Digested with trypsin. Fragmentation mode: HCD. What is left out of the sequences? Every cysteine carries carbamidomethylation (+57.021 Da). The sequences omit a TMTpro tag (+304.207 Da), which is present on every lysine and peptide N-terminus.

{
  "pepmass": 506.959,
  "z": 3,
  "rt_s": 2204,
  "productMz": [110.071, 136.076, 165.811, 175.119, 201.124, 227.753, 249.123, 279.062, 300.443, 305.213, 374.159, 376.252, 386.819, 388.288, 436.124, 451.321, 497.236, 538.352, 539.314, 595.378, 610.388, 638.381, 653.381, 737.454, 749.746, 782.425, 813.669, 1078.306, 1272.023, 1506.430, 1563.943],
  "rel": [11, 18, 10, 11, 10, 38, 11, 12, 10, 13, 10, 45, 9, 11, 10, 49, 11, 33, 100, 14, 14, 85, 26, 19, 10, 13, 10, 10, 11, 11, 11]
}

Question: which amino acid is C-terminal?
Lysine (K)

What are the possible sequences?
AYVVEDSK (prob. 0.99)

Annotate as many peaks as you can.
136.076 imm Y; 305.213 tag ion; 376.252 b1; 451.321 y1; 538.352 y2; 539.314 b2; 610.388 a3; 638.381 b3; 653.381 y3; 737.454 b4; 782.425 y4

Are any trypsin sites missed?
Missed cleavages: none.